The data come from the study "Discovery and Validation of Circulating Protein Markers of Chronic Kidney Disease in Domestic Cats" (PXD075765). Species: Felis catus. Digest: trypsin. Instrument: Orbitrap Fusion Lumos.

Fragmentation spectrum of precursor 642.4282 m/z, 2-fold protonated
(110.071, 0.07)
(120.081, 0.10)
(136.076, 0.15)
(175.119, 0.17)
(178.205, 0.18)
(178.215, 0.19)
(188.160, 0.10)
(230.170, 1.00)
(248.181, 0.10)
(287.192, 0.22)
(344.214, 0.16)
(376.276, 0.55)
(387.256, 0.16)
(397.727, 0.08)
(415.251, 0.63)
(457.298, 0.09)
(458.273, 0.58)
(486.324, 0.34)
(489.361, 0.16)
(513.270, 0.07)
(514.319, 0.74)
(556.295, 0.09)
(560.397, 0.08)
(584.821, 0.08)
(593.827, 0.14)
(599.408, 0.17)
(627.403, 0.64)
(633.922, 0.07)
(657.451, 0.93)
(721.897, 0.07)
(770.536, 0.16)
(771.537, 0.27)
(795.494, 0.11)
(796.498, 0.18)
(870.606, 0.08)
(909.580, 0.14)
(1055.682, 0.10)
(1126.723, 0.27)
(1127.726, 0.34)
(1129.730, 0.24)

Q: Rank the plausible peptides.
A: [TMT6plex]-GQVLPALK[TMT6plex]
Confidence: 99%

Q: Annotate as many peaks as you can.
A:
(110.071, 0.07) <?>
(120.081, 0.10) <?>
(136.076, 0.15) <?>
(175.119, 0.17) <?>
(178.205, 0.18) <?>
(178.215, 0.19) <?>
(188.160, 0.10) <?>
(230.170, 1.00) <intact tag>
(248.181, 0.10) <?>
(287.192, 0.22) <b(1)>
(344.214, 0.16) <?>
(376.276, 0.55) <y(1)>
(387.256, 0.16) <a(2)>
(397.727, 0.08) <?>
(415.251, 0.63) <b(2)>
(457.298, 0.09) <?>
(458.273, 0.58) <?>
(486.324, 0.34) <a(3)>
(489.361, 0.16) <y(2)>
(513.270, 0.07) <?>
(514.319, 0.74) <b(3)>
(556.295, 0.09) <?>
(560.397, 0.08) <y(3)>
(584.821, 0.08) <?>
(593.827, 0.14) <?>
(599.408, 0.17) <a(4)>
(627.403, 0.64) <b(4)>
(633.922, 0.07) <?>
(657.451, 0.93) <y(4)>
(721.897, 0.07) <?>
(770.536, 0.16) <y(5)>
(771.537, 0.27) <?>
(795.494, 0.11) <b(6)>
(796.498, 0.18) <?>
(870.606, 0.08) <?>
(909.580, 0.14) <?>
(1055.682, 0.10) <?>
(1126.723, 0.27) <?>
(1127.726, 0.34) <?>
(1129.730, 0.24) <?>

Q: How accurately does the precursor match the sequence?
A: The calculated m/z comes out at 642.4262, for an error of +3.1 ppm.